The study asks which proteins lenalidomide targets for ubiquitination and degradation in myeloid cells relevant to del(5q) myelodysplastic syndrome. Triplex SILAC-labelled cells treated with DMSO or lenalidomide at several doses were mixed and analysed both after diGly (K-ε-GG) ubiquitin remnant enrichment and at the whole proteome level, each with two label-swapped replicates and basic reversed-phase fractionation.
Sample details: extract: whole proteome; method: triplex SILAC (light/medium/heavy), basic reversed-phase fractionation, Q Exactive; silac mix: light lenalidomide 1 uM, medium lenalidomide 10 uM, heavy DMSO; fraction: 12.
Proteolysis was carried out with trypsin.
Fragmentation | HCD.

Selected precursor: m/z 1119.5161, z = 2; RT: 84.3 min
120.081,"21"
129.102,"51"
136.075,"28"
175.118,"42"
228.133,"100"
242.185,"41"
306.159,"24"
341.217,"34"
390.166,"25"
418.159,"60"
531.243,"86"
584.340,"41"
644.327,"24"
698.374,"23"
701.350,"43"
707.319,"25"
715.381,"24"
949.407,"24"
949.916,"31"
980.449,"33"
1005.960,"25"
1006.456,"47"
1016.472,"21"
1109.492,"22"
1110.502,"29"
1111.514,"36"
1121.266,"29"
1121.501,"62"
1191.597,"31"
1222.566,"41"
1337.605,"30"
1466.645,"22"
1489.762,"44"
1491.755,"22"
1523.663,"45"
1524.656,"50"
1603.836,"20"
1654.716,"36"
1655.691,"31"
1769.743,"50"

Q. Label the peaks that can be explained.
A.
175.118 y1
228.133 b2
242.185 internal LK
306.159 y2
341.217 b3
584.340 b5
715.381 b6
949.407 y15++
949.916 y15++ isotope
980.449 y7
1005.960 y16++
1006.456 y16++ isotope
1016.472 b9
1109.492 y8
1110.502 parent-H2O++
1222.566 y9
1337.605 y10
1466.645 y11
1523.663 y12
1524.656 y12 isotope
1654.716 y13
1769.743 y14

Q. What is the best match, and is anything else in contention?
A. VQLKDMGEDLEC(cam)LC(cam)QIMR (confidence 99%)

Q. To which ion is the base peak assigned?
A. The identity of the m/z 228.133 peak is b2: the first 2 residues (VQ), charge 1+.

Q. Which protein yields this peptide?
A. Eukaryotic translation initiation factor 4 gamma 2 (EIF4G2, P78344), residues 242 to 259.